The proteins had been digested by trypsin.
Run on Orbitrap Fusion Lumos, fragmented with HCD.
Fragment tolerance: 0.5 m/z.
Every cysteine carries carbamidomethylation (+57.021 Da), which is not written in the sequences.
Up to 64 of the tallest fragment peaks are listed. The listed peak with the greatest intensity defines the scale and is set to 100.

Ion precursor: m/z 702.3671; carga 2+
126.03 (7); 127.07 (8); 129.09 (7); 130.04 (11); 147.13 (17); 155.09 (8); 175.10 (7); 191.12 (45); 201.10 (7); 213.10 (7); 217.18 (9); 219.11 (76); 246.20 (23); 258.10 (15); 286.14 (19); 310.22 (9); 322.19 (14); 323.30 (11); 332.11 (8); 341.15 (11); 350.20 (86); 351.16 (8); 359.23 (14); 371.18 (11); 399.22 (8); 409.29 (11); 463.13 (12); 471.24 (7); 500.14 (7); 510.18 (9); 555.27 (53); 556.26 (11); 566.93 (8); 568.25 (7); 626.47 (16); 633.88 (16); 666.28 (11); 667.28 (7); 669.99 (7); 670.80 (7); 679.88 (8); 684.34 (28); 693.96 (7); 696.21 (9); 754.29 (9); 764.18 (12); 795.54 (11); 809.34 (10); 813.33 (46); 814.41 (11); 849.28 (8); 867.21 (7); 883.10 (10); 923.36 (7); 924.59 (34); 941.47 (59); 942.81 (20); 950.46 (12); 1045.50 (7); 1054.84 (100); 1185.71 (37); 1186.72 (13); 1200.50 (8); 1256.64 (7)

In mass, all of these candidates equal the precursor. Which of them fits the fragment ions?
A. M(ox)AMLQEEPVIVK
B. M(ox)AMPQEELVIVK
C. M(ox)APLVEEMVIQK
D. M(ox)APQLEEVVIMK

Choice A, M(ox)AMLQEEPVIVK.

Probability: 99%
Annotation: 147.13 (y1), 246.20 (y2), 359.23 (y3), 555.27 (y5), 684.34 (y6), 813.33 (y7), 941.47 (y8), 471.24 (y8²⁺), 1054.84 (y9), 1185.71 (y10), 1256.64 (y11), 219.11 (b2), 350.20 (b3), 463.13 (b4), 849.28 (b7), 1045.50 (b9), 129.09 (y1-H2O), 130.04 (y1-NH3), 341.15 (y3-H2O), 795.54 (y7-H2O), 923.36 (y8-H2O), 201.10 (b2-H2O), 332.11 (b3-H2O), 191.12 (a2), 322.19 (a3), 351.16 (b3 13C), 556.26 (y5 13C), 814.41 (y7 13C), 1186.72 (y10 13C)